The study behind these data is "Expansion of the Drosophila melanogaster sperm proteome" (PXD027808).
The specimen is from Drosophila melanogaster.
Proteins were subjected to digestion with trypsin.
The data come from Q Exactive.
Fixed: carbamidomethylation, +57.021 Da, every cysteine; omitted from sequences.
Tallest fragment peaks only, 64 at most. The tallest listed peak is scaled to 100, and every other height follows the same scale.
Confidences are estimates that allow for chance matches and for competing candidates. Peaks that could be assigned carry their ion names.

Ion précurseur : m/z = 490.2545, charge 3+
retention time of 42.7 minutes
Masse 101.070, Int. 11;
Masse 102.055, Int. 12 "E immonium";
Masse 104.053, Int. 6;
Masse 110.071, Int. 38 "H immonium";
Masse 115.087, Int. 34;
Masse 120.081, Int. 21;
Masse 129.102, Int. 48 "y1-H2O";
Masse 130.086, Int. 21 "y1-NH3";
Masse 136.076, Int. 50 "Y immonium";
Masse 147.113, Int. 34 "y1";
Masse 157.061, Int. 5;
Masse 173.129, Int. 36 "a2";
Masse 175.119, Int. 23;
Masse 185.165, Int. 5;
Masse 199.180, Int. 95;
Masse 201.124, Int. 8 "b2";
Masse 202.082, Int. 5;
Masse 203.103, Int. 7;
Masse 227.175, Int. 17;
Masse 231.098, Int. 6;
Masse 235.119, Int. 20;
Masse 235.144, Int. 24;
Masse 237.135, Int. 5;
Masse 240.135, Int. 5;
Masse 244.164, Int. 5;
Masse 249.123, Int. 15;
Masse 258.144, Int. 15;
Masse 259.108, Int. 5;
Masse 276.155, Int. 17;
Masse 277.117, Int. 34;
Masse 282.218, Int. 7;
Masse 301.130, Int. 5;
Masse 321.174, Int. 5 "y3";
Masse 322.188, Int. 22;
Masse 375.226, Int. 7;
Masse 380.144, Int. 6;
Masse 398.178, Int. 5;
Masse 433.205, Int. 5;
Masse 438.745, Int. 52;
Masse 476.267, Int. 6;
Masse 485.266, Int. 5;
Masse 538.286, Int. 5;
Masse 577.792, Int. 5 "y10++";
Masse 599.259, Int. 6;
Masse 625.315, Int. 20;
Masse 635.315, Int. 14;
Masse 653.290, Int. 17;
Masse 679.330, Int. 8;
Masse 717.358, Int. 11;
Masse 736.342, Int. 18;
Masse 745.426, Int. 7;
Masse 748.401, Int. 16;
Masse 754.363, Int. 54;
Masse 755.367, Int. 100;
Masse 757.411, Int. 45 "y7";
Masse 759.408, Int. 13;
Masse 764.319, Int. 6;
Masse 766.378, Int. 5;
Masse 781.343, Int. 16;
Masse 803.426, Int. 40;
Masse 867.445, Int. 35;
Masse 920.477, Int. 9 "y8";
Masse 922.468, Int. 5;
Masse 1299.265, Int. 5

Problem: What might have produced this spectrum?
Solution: ISNPHYPPEISSK
Certainty: 0.99
Looks chimeric with: IIESYVEK/2 at m/z 490.77, with 227.175 is b2, 276.155 is y2, 375.226 is y3, 538.286 is y4, 625.315 is y5, 754.363 is y6, 867.445 is y7